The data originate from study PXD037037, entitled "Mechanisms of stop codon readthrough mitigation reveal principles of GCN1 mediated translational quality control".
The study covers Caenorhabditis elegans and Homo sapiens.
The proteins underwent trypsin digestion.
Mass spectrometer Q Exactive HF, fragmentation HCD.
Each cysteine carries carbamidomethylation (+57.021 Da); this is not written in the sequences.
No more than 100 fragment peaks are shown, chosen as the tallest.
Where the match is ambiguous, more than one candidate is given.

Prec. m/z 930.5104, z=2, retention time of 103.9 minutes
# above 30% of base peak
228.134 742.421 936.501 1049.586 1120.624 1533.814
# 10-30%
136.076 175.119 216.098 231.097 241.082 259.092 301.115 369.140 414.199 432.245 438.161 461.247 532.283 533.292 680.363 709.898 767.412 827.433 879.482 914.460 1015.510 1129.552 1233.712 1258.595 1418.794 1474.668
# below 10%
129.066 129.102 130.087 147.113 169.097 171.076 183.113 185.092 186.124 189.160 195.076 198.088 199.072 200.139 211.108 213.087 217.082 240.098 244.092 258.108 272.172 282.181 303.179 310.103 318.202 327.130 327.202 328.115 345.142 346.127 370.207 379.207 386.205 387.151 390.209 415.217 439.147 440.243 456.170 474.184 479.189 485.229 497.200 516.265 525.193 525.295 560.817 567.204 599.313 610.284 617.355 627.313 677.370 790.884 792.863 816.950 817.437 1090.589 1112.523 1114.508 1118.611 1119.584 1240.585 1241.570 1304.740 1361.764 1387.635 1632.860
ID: LNVN(+0.98)GGAIALGHPLAASGAR
Confidence in the match: 0.99
Competing matches: none close
PTMs: deamidation on N4 | Chemical formula: C80H134N26O25 | Calculated mass: 1859.0013 Da | Precursor mass error: +2.6 ppm | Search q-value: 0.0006 | Protein match: 3-ketoacyl-CoA thiolase, mitochondrial (acaa-2, O45552) | Protein positions: 339-358 | Stretches of unproven order: L1-N2, P13-L14, G18-A19
Identified fragments: 742.421 y8; 228.134 b2; 1120.624 y12; 936.501 y10; 1049.586 y11; 1533.814 y17; 879.482 y9; 1233.712 y13; 175.119 y1; 767.412 y17++; 709.898 y16++; 301.115 internal-N(+0.98)GGA; 1418.794 y16; 461.247 y5; 532.283 y6; 216.098 internal-ASG; 390.209 y4; 1361.764 y15; 560.817 y12++; 198.088 internal-ASG-H2O; 816.950 y18++; 1118.611 b12; 610.284 b7-NH3; 211.108 b2-NH3; 327.202 b3; 1304.740 y14; 617.355 y13++; 200.139 a2; 627.313 b7; 303.179 y3; 599.313 a7; 379.207 internal-ALGH; 282.181 internal-PLA; 525.295 y11++; 129.066 internal-GA